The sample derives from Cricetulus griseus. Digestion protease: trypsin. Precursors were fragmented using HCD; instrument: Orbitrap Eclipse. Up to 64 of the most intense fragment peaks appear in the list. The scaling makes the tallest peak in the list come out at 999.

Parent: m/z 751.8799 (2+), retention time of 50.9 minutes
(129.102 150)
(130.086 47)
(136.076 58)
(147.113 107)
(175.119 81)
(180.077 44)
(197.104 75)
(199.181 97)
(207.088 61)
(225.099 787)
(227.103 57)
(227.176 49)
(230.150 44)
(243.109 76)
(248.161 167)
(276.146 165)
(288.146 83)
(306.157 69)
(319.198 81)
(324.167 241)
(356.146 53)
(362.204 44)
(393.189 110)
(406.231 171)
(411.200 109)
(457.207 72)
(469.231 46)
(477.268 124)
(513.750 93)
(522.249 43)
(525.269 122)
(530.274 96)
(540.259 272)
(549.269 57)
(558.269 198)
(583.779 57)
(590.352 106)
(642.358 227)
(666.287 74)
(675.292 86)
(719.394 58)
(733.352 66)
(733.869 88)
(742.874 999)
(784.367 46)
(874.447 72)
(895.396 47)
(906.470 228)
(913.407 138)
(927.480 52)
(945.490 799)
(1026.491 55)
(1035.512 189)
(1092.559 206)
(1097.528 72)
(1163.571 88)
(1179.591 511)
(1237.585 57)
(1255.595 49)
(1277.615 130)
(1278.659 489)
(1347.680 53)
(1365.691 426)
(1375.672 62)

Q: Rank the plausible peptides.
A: HSVSFPEELASATK (confident, 99%)

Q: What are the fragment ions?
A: y1 at 147.113; y2 at 248.161; y3 at 319.198; y4 at 406.231; y5 at 477.268; y6 at 590.352; y7 at 719.394; y9 at 945.490; y10 at 1092.559; y11 at 1179.591; y12 at 1278.659; y13 at 1365.691; b2 at 225.099; b3 at 324.167; b4 at 411.200; b5 at 558.269; b7 at 784.367; b8 at 913.407; b8^2+ at 457.207; b9 at 1026.491; b9^2+ at 513.750; b10 at 1097.528; b10^2+ at 549.269; b12 at 1255.595; y1-18 at 129.102; y1-17 at 130.086; y2-18 at 230.150; y9-18 at 927.480; y13-18 at 1347.680; b2-18 at 207.088; b3-18 at 306.157; b4-18 at 393.189; b5-18 at 540.259; b8-18 at 895.396; b11-18^2+ at 583.779; b12-18 at 1237.585; a2 at 197.104; a5 at 530.274; prec-18^2+ at 742.874; int PE at 227.103; int PEE at 356.146; int PEEL at 469.231

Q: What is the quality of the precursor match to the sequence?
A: Since the calculated m/z is 751.8779, the error works out to +2.6 ppm.

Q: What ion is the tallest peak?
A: For m/z 742.874, the assignment is prec-18^2+: the whole peptide after loss of water.